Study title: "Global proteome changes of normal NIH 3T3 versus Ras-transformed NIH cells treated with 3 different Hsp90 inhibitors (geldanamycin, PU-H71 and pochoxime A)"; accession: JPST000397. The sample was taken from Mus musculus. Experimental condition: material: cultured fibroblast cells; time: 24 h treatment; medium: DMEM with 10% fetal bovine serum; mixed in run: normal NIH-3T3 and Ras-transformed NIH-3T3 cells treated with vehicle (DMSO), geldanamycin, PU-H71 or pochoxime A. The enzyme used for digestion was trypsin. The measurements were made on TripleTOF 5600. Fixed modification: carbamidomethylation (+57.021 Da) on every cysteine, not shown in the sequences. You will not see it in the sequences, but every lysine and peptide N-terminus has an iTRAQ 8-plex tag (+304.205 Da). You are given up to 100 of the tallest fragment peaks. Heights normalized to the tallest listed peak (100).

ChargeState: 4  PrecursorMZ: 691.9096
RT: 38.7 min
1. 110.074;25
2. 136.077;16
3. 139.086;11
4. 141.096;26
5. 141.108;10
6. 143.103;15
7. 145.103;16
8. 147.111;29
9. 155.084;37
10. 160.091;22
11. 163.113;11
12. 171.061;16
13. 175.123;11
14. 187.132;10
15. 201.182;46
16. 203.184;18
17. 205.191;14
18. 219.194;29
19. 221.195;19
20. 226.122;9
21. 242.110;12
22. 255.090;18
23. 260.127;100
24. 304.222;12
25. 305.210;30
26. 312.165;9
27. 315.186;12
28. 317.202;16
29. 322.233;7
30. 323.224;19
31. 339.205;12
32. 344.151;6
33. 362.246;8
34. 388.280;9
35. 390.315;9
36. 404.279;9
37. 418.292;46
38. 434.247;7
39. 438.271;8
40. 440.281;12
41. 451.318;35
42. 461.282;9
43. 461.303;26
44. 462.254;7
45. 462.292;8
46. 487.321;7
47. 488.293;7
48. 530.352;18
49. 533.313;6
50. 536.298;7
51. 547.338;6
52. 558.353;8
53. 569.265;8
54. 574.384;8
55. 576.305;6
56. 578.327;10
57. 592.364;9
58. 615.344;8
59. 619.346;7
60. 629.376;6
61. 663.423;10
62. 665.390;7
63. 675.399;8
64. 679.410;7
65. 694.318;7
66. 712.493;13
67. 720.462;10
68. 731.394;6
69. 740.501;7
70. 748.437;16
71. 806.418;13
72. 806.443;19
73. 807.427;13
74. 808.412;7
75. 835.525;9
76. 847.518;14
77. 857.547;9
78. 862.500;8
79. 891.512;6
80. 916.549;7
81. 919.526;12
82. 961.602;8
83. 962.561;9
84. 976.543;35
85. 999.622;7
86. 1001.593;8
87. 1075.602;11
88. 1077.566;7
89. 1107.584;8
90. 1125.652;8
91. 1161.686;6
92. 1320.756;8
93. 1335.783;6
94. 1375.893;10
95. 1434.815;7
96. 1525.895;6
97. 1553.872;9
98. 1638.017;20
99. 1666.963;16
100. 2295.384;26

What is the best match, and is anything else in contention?
LCDLLGVPRPQLVPKPIPGS, near certain, 99%

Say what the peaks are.
242.11 y3-H2O
260.13 y3
305.21 cleaved tag
339.21 PQL internal
418.29 b1
438.27 PQLV internal
578.33 b2
740.50 PKPI internal
806.44 b4
919.53 b5
976.54 b6
999.62 y7
1075.60 b7
1553.87 b11
1666.96 b12
2295.38 b15